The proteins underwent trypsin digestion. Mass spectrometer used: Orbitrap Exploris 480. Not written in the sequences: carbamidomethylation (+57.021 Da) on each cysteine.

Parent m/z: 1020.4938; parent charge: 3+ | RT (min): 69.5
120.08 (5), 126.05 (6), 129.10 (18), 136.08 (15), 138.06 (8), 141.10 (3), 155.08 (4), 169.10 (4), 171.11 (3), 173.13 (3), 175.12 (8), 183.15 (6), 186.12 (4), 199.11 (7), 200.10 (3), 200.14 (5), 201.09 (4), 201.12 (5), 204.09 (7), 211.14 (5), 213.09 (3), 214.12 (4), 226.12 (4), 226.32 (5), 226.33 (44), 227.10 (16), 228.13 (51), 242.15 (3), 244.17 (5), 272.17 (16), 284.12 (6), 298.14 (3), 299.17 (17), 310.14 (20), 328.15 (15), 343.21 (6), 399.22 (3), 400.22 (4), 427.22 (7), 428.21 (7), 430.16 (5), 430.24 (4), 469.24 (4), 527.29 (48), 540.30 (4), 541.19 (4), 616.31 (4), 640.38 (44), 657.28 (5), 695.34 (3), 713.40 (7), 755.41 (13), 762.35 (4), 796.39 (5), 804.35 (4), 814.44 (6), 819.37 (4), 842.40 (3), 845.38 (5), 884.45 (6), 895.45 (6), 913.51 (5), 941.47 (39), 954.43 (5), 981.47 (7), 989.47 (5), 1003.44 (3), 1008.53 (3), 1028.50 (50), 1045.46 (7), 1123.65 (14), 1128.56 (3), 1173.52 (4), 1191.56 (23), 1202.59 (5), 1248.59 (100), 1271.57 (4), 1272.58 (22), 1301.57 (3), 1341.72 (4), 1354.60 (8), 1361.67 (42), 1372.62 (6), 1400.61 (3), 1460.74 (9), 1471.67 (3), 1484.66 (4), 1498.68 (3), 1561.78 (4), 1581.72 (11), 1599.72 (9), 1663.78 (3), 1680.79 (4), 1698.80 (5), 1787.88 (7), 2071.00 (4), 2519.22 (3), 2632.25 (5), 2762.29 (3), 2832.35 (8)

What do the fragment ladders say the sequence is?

Precursor m/z = 1020.4938, charge = 3+, neutral mass = 3058.460 Da.

y ions read from the C-terminal end; the starting point is water plus a proton (19.018):
y1 175.12: +156.10 = R
y2 272.17: +97.05 = P
y3 343.21: +71.04 = A
y4 430.24: +87.03 = S
y5 527.29: +97.05 = P
y6 640.38: +113.09 = L/I
y7 755.41: +115.03 = D
y8 884.45: +129.04 = E
y9 941.47: +57.02 = G
y10 1028.50: +87.03 = S
y11 1191.56: +163.06 = Y
y12 1248.59: +57.03 = G
y13 1361.67: +113.08 = L/I
y14 1460.74: +99.07 = V
y15 1561.78: +101.04 = T
y17 1787.88: +226.10 = a gap consistent with E + P
y? 2071.00: +283.12 = a gap consistent with P + W
y? 2632.25: +561.25 = a gap, not read here
How far from the last y ion to MH+? 427.22 = a gap, not read here

The b series is read from the N-terminus and starts from a proton (1.007):
b2 228.13: +227.12 = a gap consistent with A + R, or L/I + N, or Q + V
b3 299.17: +71.04 = A
b4 428.21: +129.04 = E
b6 657.28: +229.07 = a gap consistent with D + N
b7 804.35: +147.07 = F
b9 989.47: +185.12 = a gap consistent with G + K
b? 1272.58: +283.11 = a gap, not read here
b? 1498.68: +226.10 = a gap consistent with E + P
b? 1599.72: +101.04 = T
b? 1698.80: +99.08 = V

Result: {227.12}AE{229.07}F{185.12}{283.11}{226.10}TVLGYSGEDLPSAPR, incomplete where a mass is shown. L = Leu or Ile.

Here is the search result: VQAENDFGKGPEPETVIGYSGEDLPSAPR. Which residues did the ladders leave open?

227.12 Da is VQ, whose residues add up to 227.127.
229.07 Da is ND, whose residues add up to 229.070.
185.12 Da is GK, whose residues add up to 185.116.
283.11 Da is GPE, whose residues add up to 283.117.
226.10 Da is PE, whose residues add up to 226.095.
Peptide mass: 3058.452 Da (calculated).

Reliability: high, 99%
Ions assigned: 175.12 y1 +R; 272.17 y2 +P; 343.21 y3 +A; 430.24 y4 +S; 527.29 y5 +P; 640.38 y6 +L; 755.41 y7 +D; 884.45 y8 +E; 941.47 y9 +G; 1028.50 y10 +S; 1191.56 y11 +Y; 1248.59 y12 +G; 1361.67 y13 +I; 1460.74 y14 +V; 1561.78 y15 +T; 1787.88 y17 +PE; 2071.00 y20 +GPE; 1128.56 y22^2 +GK; 2632.25 y25 +NDF; 2832.35 y27 +AE; 228.13 b2 +VQ; 299.17 b3 +A; 428.21 b4 +E; 657.28 b6 +ND; 804.35 b7 +F; 989.47 b9 +GK; 1272.58 b12 +GPE; 1498.68 b14 +PE; 1599.72 b15 +T; 1698.80 b16 +V; 1581.72 b15-18; 1680.79 b16-18; 200.14 a2; 400.22 a4; 141.10 int AP-28; 155.08 int GP; 169.10 int AP; 171.11 int IG; 173.13 int TV-28; 183.15 int LP-28; 186.12 int GK; 199.11 int PE-28; 200.10 int QA; 201.09 int AE; 201.12 int TV; 211.14 int LP; 227.10 int PE; 284.12 int GPE; 310.14 int PET-18; 328.15 int PET; 427.22 int PETV; 430.16 int AEND; 540.30 int PETVI; 120.08 imm F; 136.08 imm Y